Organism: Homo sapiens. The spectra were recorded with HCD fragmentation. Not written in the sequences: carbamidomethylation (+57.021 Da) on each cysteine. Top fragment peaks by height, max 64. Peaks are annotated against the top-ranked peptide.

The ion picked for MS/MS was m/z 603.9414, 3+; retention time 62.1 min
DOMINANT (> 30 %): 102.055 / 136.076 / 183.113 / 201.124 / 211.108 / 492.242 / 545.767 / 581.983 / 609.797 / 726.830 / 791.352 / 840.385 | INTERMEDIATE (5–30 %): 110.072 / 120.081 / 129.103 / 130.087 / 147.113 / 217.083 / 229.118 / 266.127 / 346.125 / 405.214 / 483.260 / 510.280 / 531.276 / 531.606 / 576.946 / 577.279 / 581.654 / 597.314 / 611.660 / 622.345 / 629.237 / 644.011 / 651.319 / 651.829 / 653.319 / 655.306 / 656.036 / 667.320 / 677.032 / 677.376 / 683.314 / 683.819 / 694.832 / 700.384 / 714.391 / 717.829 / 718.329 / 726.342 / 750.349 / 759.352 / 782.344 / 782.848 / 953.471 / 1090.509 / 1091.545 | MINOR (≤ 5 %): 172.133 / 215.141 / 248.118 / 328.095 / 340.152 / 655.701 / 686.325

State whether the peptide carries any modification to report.
Yes, specifically oxidation on M5.

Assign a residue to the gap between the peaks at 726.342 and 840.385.
Delta = 114.043; match: asparagine (N) (residue mass 114.043).

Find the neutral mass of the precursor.
Using (m/z − 1.00728) × 3, the mass is 1808.802 Da.

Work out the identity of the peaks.
405.214: y(3) +TRE | 492.242: y(4) +S | 655.306: y(5) +Y | 726.342: y(6) +A | 840.385: y(7) +N | 953.471: y(8) +L | 545.767: y(9) 2+ +H | 609.797: y(11) 2+ +GA | 683.314: y(12) 2+ +M(+15.99) | 726.830: y(13) 2+ +S | 791.352: y(14) 2+ +E | 229.118: b(2) +EV | 651.319: y(12)-CH4SO 2+ | 694.832: y(13)-CH4SO 2+ | 717.829: y(13)-H2O 2+ | 759.352: y(14)-CH4SO 2+ | 782.344: y(14)-H2O 2+ | 211.108: b(2)-H2O | 340.152: b(3)-H2O | 102.055: a(1) | 201.124: a(2) | 217.083: int ES | 266.127: int GAH | 110.072: immonium H | 136.076: immonium Y | 683.819: y(12) 2+ 13C | 718.329: y(13)-H2O 2+ 13C | 782.848: y(14)-H2O 2+ 13C

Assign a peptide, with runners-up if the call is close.
- EVESM(+15.99)GAHLNAYSTRE (prob. 0.99)